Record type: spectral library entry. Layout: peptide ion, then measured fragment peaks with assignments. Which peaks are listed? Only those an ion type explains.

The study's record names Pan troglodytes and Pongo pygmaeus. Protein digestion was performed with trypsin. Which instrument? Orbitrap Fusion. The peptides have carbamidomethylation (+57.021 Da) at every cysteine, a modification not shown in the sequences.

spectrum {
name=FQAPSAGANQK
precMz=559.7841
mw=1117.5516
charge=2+
"ProductMz","RelativeIntensity","ion"
"120.0817","0.39","imm(F)"
"248.1403","0.06","a2"
"259.1084","0.12","b2-NH3"
"276.1344","1.00","b2"
"347.1744","0.22","b3"
"372.1893","0.08","y3-NH3"
"389.2070","0.09","y3"
"498.2325","0.05","int PSAGAN"
"517.2689","0.10","y5"
"588.3069","0.06","y6"
"675.3404","0.22","y7"
"754.3900","0.10","y8-H2O"
"755.3723","0.11","y8-NH3"
"772.3956","0.39","y8"
"825.4133","0.06","y9-H2O"
"826.4135","0.07","y9-NH3"
"843.4282","0.48","y9"
"844.3959","0.04","b9"
"954.4755","0.10","y10-NH3"
}
Confidence: 99%

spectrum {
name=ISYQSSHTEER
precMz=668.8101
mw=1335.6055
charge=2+
"ProductMz","RelativeIntensity","ion"
"136.0765","0.40","imm(Y)"
"175.1171","0.09","y1"
"201.1210","0.15","b2"
"304.1623","0.25","y2"
"346.1758","0.22","b3-H2O"
"379.1600","0.09","int SYQ"
"478.2236","0.16","y8-H2O++"
"478.7126","0.09","y8-NH3++"
"534.2529","0.22","y4"
"559.7524","0.09","y9-H2O++"
"568.7484","0.32","y9++"
"603.2706","0.14","y10-H2O++"
"603.7532","0.09","y10-NH3++"
"671.3154","0.41","y5"
"828.3558","0.07","y7-NH3"
"845.3896","1.00","y7"
"956.4158","0.29","y8-NH3"
"973.4346","0.59","y8"
"1136.4912","0.33","y9"
"1223.5400","0.31","y10"
}
Confidence: 99%

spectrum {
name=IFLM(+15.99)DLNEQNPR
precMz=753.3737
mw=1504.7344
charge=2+
"ProductMz","RelativeIntensity","ion"
"233.1656","0.91","a2"
"261.1585","0.62","b2"
"272.1740","0.62","y2"
"514.2759","0.23","y4"
"643.3165","0.23","y5"
"870.4427","0.62","y7"
"985.4712","0.85","y8"
"1068.5104","1.00","y9-CH4SO"
"1132.5066","0.56","y9"
"1245.6115","0.38","y10"
}
Confidence: 99%